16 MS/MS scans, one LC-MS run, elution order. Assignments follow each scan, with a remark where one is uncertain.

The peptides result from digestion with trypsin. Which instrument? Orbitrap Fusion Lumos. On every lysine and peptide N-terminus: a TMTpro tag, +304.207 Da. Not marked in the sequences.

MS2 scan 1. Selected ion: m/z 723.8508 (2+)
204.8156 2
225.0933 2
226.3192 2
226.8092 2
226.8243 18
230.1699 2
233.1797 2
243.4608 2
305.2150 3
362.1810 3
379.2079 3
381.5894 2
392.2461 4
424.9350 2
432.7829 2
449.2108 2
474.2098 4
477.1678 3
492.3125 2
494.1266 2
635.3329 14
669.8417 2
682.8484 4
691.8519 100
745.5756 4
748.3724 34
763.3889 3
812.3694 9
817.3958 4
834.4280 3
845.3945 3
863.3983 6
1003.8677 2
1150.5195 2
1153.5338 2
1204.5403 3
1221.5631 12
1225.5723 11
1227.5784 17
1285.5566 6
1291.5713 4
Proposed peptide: SQN[Deamidated]GAAM[Oxidation]SFGR [medium]
Fragment assignments:
mz,ion
305.2150,whole tag
362.1810,y3-NH3
379.2079,y3
392.2461,b1
449.2108,y4-NH3
492.3125,a2
635.3329,b3
691.8519,precursor-CH4SO 2+
748.3724,y8-CH4SO
763.3889,b5
812.3694,y8
817.3958,b6-NH3
834.4280,b6
863.3983,y9-CH4SO

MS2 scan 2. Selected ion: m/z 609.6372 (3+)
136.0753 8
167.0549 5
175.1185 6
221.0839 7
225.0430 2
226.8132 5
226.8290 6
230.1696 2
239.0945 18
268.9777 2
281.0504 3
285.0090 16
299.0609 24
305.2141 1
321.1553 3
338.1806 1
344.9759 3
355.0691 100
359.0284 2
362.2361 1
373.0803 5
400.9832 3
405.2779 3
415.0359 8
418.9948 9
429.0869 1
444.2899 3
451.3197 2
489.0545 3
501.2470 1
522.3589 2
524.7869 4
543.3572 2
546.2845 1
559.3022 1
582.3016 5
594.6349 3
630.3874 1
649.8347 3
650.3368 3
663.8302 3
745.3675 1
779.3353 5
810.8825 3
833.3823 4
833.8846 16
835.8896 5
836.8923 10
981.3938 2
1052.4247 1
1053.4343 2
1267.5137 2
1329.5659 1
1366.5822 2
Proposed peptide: RVSQASDS[Formyl]YYYR [low]
Fragment assignments:
mz,ion
136.0753,immonium Y
175.1185,y1
305.2141,whole tag
321.1553,y2-NH3
338.1806,y2
501.2470,y3
524.7869,b7 2+
543.3572,b2-NH3
582.3016,b8 2+
630.3874,b3-NH3
663.8302,b9 2+
745.3675,b10 2+
779.3353,y5
981.3938,y7
1052.4247,y8
1053.4343,y8 isotope
1267.5137,y10
1366.5822,y11

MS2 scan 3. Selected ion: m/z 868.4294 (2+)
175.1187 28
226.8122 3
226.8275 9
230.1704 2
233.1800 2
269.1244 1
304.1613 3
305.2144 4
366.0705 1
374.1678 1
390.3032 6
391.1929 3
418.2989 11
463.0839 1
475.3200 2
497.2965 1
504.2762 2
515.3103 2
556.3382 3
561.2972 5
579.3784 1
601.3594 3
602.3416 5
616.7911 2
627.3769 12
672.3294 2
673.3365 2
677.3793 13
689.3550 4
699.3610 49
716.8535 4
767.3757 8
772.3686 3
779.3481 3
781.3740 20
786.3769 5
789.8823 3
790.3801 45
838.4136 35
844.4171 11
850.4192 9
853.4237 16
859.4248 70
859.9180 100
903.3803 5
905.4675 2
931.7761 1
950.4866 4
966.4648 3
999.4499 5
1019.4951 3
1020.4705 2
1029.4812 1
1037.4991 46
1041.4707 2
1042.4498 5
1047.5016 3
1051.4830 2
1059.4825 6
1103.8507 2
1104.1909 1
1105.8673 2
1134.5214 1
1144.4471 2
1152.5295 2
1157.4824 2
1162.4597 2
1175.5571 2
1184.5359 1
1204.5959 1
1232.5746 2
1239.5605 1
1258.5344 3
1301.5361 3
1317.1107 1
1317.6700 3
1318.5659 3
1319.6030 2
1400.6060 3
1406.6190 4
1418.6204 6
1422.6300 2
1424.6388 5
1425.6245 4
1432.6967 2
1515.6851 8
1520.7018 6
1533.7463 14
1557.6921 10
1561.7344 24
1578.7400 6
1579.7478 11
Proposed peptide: unassigned

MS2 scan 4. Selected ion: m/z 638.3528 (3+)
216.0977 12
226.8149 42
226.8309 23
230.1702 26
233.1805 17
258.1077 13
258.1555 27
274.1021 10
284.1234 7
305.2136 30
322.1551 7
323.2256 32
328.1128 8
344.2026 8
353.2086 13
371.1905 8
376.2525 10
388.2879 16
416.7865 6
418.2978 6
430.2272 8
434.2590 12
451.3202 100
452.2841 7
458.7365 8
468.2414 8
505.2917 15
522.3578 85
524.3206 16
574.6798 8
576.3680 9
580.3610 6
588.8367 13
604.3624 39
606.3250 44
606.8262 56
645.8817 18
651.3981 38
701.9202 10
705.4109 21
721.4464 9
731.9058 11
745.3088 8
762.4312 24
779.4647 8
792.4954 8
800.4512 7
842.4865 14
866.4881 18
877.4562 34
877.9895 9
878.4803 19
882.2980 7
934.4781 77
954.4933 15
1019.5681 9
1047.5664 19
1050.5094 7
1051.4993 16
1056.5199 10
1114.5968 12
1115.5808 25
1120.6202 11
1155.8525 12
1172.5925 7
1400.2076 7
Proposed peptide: AT[Formyl]VTGDGLSQEAK [fairly high]
Formula: C69[13C]14H139N17[15N]4O29
Explained intensity: 46%
Stretches of unproven order: none
Fragment assignments:
mz,ion
216.0977,int SQ
258.1077,int QE
274.1021,int TGD
305.2136,whole tag
376.2525,b1
451.3202,y1
505.2917,b2
522.3578,y2
576.3680,a3
604.3624,b3
651.3981,y3
705.4109,b4
762.4312,b5
779.4647,y4
866.4881,y5
877.4562,b6
934.4781,b7
1019.5681,y7-NH3
1047.5664,b8

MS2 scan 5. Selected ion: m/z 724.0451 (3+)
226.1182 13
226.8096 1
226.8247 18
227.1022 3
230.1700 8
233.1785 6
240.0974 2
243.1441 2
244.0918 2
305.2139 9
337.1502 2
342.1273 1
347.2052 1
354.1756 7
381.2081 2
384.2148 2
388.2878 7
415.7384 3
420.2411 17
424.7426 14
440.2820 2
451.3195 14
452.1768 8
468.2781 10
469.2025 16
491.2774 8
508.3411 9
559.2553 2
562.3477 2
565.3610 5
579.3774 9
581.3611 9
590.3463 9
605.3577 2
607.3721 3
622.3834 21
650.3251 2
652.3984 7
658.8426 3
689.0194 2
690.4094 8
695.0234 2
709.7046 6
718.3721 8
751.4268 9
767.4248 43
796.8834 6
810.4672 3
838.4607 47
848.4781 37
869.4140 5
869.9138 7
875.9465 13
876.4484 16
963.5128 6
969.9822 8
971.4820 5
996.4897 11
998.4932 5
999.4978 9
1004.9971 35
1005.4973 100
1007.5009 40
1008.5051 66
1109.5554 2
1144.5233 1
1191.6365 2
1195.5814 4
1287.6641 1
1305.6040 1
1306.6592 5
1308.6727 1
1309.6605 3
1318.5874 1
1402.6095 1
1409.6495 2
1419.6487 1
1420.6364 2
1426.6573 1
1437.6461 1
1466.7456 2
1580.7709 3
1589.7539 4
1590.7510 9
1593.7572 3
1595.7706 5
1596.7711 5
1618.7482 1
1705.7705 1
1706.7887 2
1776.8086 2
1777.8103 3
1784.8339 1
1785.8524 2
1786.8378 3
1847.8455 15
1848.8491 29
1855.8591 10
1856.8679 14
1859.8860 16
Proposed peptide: DAVNGTISYTNEAGK + a sodium ion in place of a proton (+21.982 Da) (site open) [low]
Fragment assignments:
mz,ion
305.2139,whole tag
420.2411,b1
451.3195,y1
491.2774,b2
508.3411,y2
562.3477,a3
579.3774,y3
590.3463,b3
718.3721,precursor-NH3 3+
875.9465,y14 2+
876.4484,y14 2+ isotope
1195.5814,y8
1308.6727,y9
1309.6605,b10-NH3
1466.7456,y11
1580.7709,y12

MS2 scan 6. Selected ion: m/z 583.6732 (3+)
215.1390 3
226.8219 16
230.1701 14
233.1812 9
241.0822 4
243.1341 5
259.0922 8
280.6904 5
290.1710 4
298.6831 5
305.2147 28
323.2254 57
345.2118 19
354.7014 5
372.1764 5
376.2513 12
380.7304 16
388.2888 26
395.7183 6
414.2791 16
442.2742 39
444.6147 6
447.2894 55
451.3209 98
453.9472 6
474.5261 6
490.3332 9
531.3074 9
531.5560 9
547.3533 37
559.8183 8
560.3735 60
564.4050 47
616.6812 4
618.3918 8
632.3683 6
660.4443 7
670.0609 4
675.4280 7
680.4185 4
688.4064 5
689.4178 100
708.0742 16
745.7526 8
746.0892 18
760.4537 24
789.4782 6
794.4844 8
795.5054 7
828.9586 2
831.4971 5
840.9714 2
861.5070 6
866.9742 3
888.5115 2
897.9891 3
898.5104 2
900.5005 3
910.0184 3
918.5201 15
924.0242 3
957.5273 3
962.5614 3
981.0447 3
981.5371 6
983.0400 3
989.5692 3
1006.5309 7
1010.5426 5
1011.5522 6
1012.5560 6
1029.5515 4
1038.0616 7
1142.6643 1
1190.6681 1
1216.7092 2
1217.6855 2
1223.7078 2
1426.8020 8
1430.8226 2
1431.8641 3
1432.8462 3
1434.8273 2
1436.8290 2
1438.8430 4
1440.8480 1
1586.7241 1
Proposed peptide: AAIEAAGGKIE[Dehydrated]E [low]; or AAIEAAGGKIEE[Dehydrated] [low]
Fragment assignments for the first candidate:
mz,ion
241.0822,y2-H2O
259.0922,y2
305.2147,whole tag
372.1764,y3
376.2513,b1
447.2894,b2
547.3533,int GGK
560.3735,b3
618.3918,int AGGK
680.4185,b9-H2O 2+
689.4178,b4
760.4537,b5
831.4971,b6
861.5070,y5
888.5115,b7
900.5005,y6-H2O
918.5201,y6
989.5692,y7

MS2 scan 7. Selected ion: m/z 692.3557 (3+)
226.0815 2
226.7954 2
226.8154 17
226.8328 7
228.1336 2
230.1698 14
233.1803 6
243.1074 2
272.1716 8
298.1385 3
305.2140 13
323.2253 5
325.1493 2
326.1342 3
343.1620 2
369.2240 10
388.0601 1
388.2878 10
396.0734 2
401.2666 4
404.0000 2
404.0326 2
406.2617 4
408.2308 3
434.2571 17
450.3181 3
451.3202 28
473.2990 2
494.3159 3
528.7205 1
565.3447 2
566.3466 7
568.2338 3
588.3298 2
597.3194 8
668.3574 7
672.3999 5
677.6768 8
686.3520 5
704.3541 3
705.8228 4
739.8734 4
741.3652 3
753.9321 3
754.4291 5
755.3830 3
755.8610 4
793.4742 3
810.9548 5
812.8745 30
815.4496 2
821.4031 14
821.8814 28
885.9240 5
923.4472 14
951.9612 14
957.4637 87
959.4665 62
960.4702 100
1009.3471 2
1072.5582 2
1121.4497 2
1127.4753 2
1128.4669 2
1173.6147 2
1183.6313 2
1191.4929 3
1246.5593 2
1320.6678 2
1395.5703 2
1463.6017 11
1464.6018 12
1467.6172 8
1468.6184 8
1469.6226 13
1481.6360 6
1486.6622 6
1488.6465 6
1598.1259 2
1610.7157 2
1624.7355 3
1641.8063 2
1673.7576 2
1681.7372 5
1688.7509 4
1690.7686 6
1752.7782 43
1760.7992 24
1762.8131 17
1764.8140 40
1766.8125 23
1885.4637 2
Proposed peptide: EYASFTQEQVDK with a sodium ion in place of a proton (+21.982 Da) (unlocalised) [low]
Fragment assignments:
mz,ion
305.2140,whole tag
406.2617,a1
408.2308,y4 2+
434.2571,b1
451.3202,y1
588.3298,y2
597.3194,b2
668.3574,b3
686.3520,precursor-H2O 3+
704.3541,y9 2+
739.8734,y10 2+
755.3830,b4
815.4496,y4
821.4031,y11 2+
1072.5582,y6
1173.6147,y7
1320.6678,y8
1624.7355,b11
1641.8063,y11

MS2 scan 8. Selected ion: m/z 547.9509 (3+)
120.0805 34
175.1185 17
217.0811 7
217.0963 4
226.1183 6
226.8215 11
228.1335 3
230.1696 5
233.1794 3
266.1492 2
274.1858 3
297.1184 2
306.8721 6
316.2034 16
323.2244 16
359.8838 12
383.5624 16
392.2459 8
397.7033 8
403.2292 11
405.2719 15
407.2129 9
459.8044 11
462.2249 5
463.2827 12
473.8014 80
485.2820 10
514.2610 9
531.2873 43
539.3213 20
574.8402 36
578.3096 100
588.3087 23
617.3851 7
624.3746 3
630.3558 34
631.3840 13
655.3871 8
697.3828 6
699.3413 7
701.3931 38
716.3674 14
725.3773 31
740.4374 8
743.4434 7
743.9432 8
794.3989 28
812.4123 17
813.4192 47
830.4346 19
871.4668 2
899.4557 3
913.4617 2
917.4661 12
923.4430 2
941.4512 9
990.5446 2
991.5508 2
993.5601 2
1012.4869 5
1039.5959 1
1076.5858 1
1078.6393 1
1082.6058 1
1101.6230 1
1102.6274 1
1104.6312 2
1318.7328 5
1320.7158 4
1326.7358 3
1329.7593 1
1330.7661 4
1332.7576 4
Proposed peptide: SADFSEAVQT[Formyl]VR [fairly high]
Formula: C64[13C]7H113N17[15N]2O25
Explained intensity: 49%
Stretches of unproven order: none
Fragment assignments:
mz,ion
120.0805,immonium F
175.1185,y1
217.0811,int SE
228.1335,int VQ
266.1492,y4 2+
274.1858,y2
392.2459,b1
403.2292,y3
463.2827,b2
514.2610,y4-NH3
531.2873,y4
578.3096,b3
630.3558,y5
697.3828,a4
701.3931,y6
725.3773,b4
794.3989,b5-H2O
812.4123,b5
830.4346,y7
899.4557,y8-H2O
913.4617,a6
917.4661,y8
923.4430,b6-H2O
941.4512,b6
1012.4869,b7

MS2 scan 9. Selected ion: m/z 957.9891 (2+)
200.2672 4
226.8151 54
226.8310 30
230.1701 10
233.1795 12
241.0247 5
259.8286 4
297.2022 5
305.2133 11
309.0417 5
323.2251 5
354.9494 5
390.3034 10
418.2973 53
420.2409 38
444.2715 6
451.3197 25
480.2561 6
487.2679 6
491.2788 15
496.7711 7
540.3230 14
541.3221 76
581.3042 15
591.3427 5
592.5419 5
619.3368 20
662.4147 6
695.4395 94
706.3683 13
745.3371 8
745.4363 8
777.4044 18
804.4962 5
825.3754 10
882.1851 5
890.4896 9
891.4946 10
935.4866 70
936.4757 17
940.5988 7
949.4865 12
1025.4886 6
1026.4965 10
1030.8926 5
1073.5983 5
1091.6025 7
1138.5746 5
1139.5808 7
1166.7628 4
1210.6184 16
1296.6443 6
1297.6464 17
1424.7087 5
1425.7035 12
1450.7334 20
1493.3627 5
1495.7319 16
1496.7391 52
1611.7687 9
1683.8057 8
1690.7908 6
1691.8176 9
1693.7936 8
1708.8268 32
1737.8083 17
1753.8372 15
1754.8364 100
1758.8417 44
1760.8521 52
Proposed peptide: DAQSALTVS[Formyl]ETTFGR [fairly high]
Formula: C75[13C]7H132N20[15N]2O30
Explained intensity: 17%
Stretches of unproven order: T7-V8, S9-E10, T12-R15
Fragment assignments:
mz,ion
305.2133,whole tag
420.2409,b1
480.2561,y4
491.2788,b2
581.3042,y5
591.3427,a3
619.3368,b3
706.3683,b4
777.4044,b5
825.3754,y7
890.4896,b6
891.4946,b6 isotope
1025.4886,y9
1138.5746,y10
1296.6443,y12
1424.7087,y13
1495.7319,y14

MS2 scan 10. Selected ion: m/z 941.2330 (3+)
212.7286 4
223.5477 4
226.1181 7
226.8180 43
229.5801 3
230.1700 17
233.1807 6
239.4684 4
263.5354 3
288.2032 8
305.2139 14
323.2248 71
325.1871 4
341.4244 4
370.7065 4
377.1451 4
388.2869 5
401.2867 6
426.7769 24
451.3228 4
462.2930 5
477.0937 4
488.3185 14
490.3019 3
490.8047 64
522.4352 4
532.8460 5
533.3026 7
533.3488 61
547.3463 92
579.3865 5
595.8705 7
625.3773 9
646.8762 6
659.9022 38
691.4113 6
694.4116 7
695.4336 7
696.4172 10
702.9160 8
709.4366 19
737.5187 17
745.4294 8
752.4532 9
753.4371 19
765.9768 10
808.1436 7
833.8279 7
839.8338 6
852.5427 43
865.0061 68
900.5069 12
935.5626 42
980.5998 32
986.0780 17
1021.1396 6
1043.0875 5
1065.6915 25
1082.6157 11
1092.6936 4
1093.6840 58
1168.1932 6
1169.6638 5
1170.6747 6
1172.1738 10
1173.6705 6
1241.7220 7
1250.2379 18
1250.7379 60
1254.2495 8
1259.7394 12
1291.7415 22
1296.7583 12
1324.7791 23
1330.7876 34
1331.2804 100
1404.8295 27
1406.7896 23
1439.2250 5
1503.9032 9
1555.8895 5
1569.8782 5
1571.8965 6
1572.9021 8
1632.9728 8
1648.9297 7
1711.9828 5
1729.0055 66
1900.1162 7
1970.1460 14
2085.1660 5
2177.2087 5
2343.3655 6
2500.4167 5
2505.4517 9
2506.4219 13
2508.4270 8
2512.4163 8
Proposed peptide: KDAGIPQILSFGGHS[Formyl]LIK [very low]; or KDAGIPQILS[Formyl]FGGHSLIK [very low]
Fragment assignments for the first candidate:
mz,ion
305.2139,whole tag
426.7769,b2 2+
451.3228,y1
462.2930,b3 2+
490.8047,b4 2+
547.3463,b5 2+
595.8705,b6 2+
659.9022,b7 2+
737.5187,b1
752.4532,y11 2+
852.5427,b2
865.0061,y13 2+
935.5626,precursor-NH3 3+
980.5998,b4
1043.0875,y17 2+
1065.6915,a5
1093.6840,b5
1173.6705,y8-NH3
1503.9032,y11
1711.9828,y13-NH3
1729.0055,y13
1970.1460,y16
2085.1660,y17

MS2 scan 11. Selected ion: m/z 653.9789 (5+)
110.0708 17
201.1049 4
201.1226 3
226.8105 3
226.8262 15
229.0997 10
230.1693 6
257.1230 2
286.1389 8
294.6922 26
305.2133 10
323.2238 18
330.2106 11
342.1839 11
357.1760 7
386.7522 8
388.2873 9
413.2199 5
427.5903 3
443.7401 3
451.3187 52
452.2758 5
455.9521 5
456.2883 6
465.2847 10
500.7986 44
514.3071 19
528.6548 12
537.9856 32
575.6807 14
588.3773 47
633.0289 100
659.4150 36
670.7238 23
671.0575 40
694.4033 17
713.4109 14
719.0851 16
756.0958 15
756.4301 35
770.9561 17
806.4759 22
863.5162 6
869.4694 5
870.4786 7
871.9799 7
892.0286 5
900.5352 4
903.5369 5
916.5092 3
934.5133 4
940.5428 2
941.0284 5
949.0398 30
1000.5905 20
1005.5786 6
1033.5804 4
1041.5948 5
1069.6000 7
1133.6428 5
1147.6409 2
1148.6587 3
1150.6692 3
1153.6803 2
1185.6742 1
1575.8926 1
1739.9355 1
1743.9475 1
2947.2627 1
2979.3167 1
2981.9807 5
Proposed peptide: QLRTN[Deamidated]VPHIFAIGDIVGQPMLAHK isolated at M+1 [low]; or Q[Deamidated]LRTNVPHIFAIGDIVGQPMLAHK isolated at M+1 [very low]
Fragment assignments for the first candidate:
mz,ion
110.0708,immonium H
286.1389,int IGD
294.6922,y2 2+
305.2133,whole tag
330.2106,y3 2+
342.1839,int PML
357.1760,int AIGD
386.7522,y4 2+
413.2199,int PMLA
451.3187,y1
452.2758,y5 2+
500.7986,y6 2+
588.3773,y2
659.4150,y3
756.4301,b10 2+
903.5369,y5
934.5133,b14 2+
1000.5905,y6
1185.6742,y8

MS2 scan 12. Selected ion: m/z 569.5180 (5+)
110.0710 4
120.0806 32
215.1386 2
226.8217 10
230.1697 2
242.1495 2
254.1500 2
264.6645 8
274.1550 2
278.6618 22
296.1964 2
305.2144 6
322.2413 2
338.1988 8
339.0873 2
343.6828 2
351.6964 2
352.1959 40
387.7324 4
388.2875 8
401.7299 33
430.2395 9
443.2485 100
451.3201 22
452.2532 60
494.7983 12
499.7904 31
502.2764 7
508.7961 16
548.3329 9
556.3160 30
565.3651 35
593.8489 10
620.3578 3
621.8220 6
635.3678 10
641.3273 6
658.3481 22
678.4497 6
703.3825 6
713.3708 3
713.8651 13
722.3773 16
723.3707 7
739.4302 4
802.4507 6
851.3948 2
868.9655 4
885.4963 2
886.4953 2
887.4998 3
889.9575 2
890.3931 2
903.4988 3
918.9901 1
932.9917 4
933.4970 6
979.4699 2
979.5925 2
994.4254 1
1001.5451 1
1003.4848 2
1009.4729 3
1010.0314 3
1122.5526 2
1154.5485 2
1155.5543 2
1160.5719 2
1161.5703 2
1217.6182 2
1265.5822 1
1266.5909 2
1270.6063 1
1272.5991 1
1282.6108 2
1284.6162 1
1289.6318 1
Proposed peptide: NHFVTILGTIQGEQPGFINK with a sodium ion in place of a proton (+21.982 Da) (unlocalised) [fairly high]
Fragment assignments:
mz,ion
110.0710,immonium H
120.0806,immonium F
215.1386,int TI
242.1495,int IQ
278.6618,b2 2+
305.2144,whole tag
343.6828,b3-NH3 2+
352.1959,b3 2+
401.7299,b4 2+
443.2485,b5-H2O 2+
451.3201,y1
452.2532,b5 2+
499.7904,b6-H2O 2+
508.7961,b6 2+
548.3329,y2-NH3
556.3160,b2
565.3651,y2
593.8489,b8 2+
635.3678,b9-H2O 2+
658.3481,y9 2+
678.4497,y3
703.3825,b3
713.3708,y10-H2O 2+
713.8651,y10-NH3 2+
722.3773,y10 2+
802.4507,b4
868.9655,b13 2+
885.4963,b5-H2O
903.4988,b5
932.9917,b14 2+
933.4970,b14 2+ isotope
979.5925,y6
1010.0314,b16 2+

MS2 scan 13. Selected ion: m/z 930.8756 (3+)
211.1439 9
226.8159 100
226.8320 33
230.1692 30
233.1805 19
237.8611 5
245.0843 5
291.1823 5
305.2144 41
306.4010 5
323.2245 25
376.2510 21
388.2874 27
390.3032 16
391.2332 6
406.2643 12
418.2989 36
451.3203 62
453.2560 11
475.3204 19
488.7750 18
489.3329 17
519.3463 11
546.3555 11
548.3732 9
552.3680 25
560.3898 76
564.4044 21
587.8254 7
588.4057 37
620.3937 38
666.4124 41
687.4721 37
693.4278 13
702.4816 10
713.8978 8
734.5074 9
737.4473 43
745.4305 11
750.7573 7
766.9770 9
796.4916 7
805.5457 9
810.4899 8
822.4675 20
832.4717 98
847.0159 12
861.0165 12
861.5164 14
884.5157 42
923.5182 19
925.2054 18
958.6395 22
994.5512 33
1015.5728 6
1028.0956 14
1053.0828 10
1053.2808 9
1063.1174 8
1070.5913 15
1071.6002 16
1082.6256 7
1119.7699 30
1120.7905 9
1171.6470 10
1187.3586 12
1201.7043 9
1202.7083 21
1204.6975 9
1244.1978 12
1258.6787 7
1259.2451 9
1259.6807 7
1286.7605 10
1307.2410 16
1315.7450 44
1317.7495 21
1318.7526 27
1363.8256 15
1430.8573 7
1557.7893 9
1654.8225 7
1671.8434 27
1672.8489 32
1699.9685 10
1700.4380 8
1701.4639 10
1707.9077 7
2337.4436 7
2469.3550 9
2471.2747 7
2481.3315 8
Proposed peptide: LGIVKPW[Oxidation]NSTWFANTK [medium]; or LGIVKP[Oxidation]WNSTWFANTK [very low]
Fragment assignments for the first candidate:
mz,ion
305.2144,whole tag
390.3032,a1
418.2989,b1
451.3203,y1
475.3204,b2
552.3680,y2
560.3898,b5 2+
588.4057,b3
666.4124,y3
687.4721,b4
702.4816,int GIVK
737.4473,y4
766.9770,b8 2+
810.4899,b9 2+
861.0165,b10 2+
861.5164,b10 2+ isotope
884.5157,y5
925.2054,precursor-NH3 3+
1063.1174,b13 2+
1070.5913,y6
1071.6002,y6 isotope
1119.7699,b5
1171.6470,y7
1258.6787,y8
1259.6807,y8 isotope
1654.8225,y11-NH3
1671.8434,y11
1672.8489,y11 isotope

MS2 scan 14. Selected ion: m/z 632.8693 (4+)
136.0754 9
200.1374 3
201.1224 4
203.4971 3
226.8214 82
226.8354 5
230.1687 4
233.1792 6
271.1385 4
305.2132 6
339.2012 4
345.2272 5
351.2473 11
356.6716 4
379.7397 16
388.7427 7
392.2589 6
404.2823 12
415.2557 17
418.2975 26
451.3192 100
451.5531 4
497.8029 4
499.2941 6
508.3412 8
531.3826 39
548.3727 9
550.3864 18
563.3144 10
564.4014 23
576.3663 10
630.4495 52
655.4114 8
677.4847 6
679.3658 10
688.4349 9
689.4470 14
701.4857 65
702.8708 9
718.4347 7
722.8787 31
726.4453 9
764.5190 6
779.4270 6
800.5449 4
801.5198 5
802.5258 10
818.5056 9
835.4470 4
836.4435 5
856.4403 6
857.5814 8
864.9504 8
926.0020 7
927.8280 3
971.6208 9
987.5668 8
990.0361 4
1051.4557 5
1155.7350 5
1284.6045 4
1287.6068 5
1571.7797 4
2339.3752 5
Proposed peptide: ILVAVGNISGIASVDDQVK plus a sodium ion in place of a proton (+21.982 Da), site not determined [fairly high]
Fragment assignments:
mz,ion
201.1224,int IS
271.1385,int VGN
305.2132,whole tag
418.2975,b1
451.3192,y1
531.3826,b2
550.3864,y2
630.4495,b3
679.3658,y10 2+
701.4857,b4
722.8787,y11 2+
779.4270,y12 2+
800.5449,b5
836.4435,y13 2+
856.4403,y14-NH3 2+
857.5814,b6
864.9504,y14 2+
971.6208,b7

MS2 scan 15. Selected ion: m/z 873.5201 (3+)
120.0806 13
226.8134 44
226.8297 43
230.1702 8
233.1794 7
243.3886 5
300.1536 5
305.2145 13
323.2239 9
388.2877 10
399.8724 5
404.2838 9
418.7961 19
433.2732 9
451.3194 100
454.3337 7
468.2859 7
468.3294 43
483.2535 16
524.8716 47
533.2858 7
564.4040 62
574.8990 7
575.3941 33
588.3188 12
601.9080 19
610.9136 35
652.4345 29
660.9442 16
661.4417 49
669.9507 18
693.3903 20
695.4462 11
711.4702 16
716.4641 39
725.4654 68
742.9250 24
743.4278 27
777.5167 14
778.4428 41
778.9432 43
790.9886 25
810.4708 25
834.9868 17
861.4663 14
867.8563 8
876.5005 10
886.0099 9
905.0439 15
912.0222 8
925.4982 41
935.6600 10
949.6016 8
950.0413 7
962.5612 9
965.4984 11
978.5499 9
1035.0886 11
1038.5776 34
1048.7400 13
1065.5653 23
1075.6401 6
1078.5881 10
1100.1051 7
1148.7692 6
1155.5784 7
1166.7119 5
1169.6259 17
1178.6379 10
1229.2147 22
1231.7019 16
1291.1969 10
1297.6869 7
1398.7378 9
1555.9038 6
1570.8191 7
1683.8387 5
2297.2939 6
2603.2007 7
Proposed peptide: KVVITATQMLDS[Formyl]MIK [fairly high]
Formula: C98[13C]21H207N21[15N]6O32S2
Explained intensity: 53%
Stretches of unproven order: K1-V2
Fragment assignments:
mz,ion
305.2145,whole tag
418.7961,b2 2+
451.3194,y1
468.3294,b3 2+
524.8716,b4 2+
564.4040,y2
575.3941,b5 2+
601.9080,b6-H2O 2+
610.9136,b6 2+
652.4345,b7-H2O 2+
661.4417,b7 2+
695.4462,y3
716.4641,b8-H2O 2+
725.4654,b8 2+
790.9886,b9 2+
810.4708,y4
867.8563,precursor-NH3 3+
905.0439,b11 2+
925.4982,y5
935.6600,b3
962.5612,b12 2+
1038.5776,y6
1048.7400,b4
1169.6259,y7
1297.6869,y8
1398.7378,y9
1570.8191,y11

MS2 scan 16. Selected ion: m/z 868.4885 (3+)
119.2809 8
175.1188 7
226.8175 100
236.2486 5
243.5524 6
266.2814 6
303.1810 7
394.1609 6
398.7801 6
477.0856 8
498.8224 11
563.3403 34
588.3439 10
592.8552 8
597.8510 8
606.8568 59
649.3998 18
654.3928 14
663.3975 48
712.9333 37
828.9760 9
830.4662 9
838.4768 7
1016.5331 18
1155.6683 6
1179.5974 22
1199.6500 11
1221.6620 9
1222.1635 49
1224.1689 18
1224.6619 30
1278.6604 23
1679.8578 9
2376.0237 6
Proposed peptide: KSTAESIVYS[Formyl]ALETLAQR [fairly high]
Formula: C102[13C]14H193N25[15N]4O37
Explained intensity: 48%
Stretches of unproven order: K1-A4, S10-A11, L12-E13, T14-A16
Fragment assignments:
mz,ion
175.1188,y1
303.1810,y2
498.8224,b4 2+
563.3403,b5 2+
588.3439,y5
597.8510,b6-H2O 2+
606.8568,b6 2+
654.3928,b7-H2O 2+
663.3975,b7 2+
712.9333,b8 2+
830.4662,y7
1016.5331,y9
1179.5974,y10
1278.6604,y11